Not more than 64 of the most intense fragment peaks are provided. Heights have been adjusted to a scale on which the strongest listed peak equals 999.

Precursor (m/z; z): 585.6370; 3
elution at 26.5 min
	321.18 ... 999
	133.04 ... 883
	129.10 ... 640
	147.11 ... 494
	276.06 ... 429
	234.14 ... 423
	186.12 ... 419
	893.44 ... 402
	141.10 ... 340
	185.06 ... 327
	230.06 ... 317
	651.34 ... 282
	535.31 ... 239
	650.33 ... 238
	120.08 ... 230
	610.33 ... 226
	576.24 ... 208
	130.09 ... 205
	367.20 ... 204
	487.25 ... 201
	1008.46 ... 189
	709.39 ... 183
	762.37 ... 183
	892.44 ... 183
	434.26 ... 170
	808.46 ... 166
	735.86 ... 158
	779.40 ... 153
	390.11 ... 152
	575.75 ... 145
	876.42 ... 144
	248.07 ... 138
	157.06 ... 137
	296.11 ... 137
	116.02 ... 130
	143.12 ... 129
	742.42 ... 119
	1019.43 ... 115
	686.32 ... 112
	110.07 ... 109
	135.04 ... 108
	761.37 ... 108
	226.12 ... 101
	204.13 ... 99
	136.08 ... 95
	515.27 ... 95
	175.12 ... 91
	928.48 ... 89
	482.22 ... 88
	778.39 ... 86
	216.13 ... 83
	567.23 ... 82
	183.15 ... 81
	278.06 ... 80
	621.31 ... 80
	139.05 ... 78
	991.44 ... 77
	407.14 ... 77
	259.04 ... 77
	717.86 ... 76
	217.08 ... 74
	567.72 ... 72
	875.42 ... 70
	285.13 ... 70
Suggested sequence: (cam)-KVVGC(cam)SC(cam)VVVKDYGK
Confidence: 70%
Not ruled out: K(cam)VVGC(cam)SC(cam)VVVKDYGK - 15%
The site of the modification is ambiguous.
Protein match: Small ribosomal subunit protein eS12 (RPS12, P25398)
Protein's organism: Homo sapiens
Matched peaks for the first candidate:
	321.18 ... 999 unassigned
	133.04 ... 883 Imm-C(cam)
	129.10 ... 640 y1-18
	147.11 ... 494 y1
	276.06 ... 429 unassigned
	234.14 ... 423 unassigned
	186.12 ... 419 b1
	893.44 ... 402 unassigned
	141.10 ... 340 unassigned
	185.06 ... 327 unassigned
	230.06 ... 317 unassigned
	651.34 ... 282 unassigned
	535.31 ... 239 unassigned
	650.33 ... 238 unassigned
	120.08 ... 230 unassigned
	610.33 ... 226 y5
	576.24 ... 208 unassigned
	130.09 ... 205 y1-17
	367.20 ... 204 y3
	487.25 ... 201 unassigned
	1008.46 ... 189 unassigned
	709.39 ... 183 y6
	762.37 ... 183 unassigned
	892.44 ... 183 unassigned
	434.26 ... 170 unassigned
	808.46 ... 166 y7
	735.86 ... 158 y13^2+
	779.40 ... 153 unassigned
	390.11 ... 152 unassigned
	575.75 ... 145 unassigned
	876.42 ... 144 unassigned
	248.07 ... 138 unassigned
	157.06 ... 137 unassigned
	296.11 ... 137 unassigned
	116.02 ... 130 unassigned
	143.12 ... 129 unassigned
	742.42 ... 119 unassigned
	1019.43 ... 115 unassigned
	686.32 ... 112 y12^2+
	110.07 ... 109 unassigned
	135.04 ... 108 unassigned
	761.37 ... 108 unassigned
	226.12 ... 101 unassigned
	204.13 ... 99 y2
	136.08 ... 95 Imm-Y
	515.27 ... 95 unassigned
	175.12 ... 91 unassigned
	928.48 ... 89 unassigned
	482.22 ... 88 y4
	778.39 ... 86 unassigned
	216.13 ... 83 unassigned
	567.23 ... 82 unassigned
	183.15 ... 81 unassigned
	278.06 ... 80 unassigned
	621.31 ... 80 unassigned
	139.05 ... 78 unassigned
	991.44 ... 77 unassigned
	407.14 ... 77 unassigned
	259.04 ... 77 unassigned
	717.86 ... 76 unassigned
	217.08 ... 74 unassigned
	567.72 ... 72 unassigned
	875.42 ... 70 unassigned
	285.13 ... 70 unassigned

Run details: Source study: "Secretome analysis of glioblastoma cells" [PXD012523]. Sample organism: Homo sapiens. Sample details: strain: LN308 glioblastoma cell line; material: conditioned medium (secretome); medium: serum-free DMEM; extract: ethanol-precipitated proteins, tryptic digest. Enzyme used for proteolysis: trypsin. Acquired on Q Exactive with HCD.